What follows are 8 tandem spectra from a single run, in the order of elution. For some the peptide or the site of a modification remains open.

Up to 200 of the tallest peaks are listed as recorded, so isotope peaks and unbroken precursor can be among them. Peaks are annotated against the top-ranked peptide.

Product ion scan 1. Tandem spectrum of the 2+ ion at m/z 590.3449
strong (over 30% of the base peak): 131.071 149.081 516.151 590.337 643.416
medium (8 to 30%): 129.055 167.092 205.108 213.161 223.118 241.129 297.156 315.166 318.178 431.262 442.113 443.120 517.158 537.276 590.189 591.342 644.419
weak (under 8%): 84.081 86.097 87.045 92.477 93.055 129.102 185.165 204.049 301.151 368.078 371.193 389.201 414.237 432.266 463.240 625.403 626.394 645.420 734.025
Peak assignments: nothing assigned
Call: none found

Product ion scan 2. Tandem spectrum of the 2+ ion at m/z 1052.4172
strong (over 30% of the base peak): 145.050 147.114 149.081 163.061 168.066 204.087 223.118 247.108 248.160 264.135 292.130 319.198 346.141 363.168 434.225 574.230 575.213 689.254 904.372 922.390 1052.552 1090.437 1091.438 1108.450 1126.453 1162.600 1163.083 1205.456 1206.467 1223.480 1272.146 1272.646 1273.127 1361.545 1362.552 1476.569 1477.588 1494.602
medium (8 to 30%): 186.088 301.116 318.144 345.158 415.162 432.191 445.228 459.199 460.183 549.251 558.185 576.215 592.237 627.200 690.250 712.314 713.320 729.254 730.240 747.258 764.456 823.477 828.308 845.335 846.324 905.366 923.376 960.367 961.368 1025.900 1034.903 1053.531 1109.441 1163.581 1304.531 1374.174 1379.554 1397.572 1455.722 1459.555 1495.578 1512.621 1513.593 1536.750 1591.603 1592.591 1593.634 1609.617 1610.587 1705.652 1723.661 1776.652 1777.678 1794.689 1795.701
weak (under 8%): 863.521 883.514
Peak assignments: nothing assigned
Call: unassigned

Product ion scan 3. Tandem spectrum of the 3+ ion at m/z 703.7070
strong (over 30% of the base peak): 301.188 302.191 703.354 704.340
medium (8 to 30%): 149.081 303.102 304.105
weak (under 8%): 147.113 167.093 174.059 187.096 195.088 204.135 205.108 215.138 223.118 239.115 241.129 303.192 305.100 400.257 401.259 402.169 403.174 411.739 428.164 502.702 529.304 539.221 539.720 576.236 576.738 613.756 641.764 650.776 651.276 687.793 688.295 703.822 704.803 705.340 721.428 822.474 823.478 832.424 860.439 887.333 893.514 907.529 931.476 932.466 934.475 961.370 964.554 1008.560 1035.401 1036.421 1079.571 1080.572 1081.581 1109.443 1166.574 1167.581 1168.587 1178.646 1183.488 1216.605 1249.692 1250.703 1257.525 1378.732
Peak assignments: nothing assigned
Call: unidentified

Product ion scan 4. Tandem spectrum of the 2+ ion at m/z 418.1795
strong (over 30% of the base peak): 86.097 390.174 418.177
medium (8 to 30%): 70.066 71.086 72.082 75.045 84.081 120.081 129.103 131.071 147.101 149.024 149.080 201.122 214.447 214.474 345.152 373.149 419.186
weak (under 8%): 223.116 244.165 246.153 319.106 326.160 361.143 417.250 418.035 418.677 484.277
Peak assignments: nothing assigned
Call: no reliable match

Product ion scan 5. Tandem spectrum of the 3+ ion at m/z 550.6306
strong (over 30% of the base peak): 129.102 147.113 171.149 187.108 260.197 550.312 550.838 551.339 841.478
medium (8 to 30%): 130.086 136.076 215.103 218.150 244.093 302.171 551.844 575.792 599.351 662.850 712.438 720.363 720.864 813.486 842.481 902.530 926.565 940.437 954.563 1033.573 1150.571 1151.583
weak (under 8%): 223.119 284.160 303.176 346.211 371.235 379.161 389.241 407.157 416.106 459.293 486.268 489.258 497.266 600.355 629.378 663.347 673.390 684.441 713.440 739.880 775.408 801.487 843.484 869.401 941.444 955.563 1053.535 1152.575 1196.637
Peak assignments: nothing assigned
Call: no confident match

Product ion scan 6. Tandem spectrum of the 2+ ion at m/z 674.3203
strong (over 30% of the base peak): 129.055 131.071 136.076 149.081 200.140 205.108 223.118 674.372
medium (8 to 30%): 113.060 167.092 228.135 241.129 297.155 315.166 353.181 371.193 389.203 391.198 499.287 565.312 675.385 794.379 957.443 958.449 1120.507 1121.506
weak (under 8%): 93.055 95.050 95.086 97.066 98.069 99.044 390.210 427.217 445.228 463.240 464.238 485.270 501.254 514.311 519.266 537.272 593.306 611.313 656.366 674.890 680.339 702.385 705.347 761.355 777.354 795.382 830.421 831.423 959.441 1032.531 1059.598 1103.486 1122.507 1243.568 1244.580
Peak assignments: 565.312 -> y(4), 680.339 -> y(5) +D, 794.379 -> y(6) +N, 957.443 -> y(7) +Y, 1120.507 -> y(8) +Y, 228.135 -> b(2) +NL, 391.198 -> b(3) +Y, 777.354 -> y(6)-NH3, 1103.486 -> y(8)-NH3, 200.140 -> a(2), 136.076 -> imm. Y, 795.382 -> y(6) iso1, 958.449 -> y(7) iso1, 1121.506 -> y(8) iso1, 1122.507 -> y(8) iso2
Call: NLYYNDNYLR 0.95
Modifications: none | Explained intensity: 29% | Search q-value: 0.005 | Order taken from the database: N1-L2, N7-R10

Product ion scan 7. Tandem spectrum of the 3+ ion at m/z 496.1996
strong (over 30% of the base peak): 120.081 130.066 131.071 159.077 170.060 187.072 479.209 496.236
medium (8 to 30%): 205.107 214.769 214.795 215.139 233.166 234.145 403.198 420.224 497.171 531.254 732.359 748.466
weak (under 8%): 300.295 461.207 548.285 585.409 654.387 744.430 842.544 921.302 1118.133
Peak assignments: nothing assigned
Call: not identified

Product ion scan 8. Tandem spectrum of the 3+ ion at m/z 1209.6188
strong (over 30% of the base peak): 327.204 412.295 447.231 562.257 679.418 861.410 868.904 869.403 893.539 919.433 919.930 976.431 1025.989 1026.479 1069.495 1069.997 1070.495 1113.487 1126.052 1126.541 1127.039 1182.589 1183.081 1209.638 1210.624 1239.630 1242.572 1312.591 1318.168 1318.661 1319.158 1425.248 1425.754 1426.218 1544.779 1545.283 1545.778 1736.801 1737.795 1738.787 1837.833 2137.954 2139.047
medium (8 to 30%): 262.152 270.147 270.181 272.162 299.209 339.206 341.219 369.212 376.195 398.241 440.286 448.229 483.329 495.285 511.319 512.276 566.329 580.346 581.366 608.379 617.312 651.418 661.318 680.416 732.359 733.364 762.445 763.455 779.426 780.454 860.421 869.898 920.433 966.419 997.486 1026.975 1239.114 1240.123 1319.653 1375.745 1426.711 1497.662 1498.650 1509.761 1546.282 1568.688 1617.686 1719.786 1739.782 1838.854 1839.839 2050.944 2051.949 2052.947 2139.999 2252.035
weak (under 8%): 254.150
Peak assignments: nothing assigned
Call: no confident match

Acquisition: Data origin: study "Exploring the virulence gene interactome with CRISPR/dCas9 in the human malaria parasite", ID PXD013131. The sample was prepared from Plasmodium falciparum 3D7. Sample conditions: strain: 3D7. Cleaved with trypsin. Note that the data were acquired on Q Exactive HF-X with HCD fragmentation.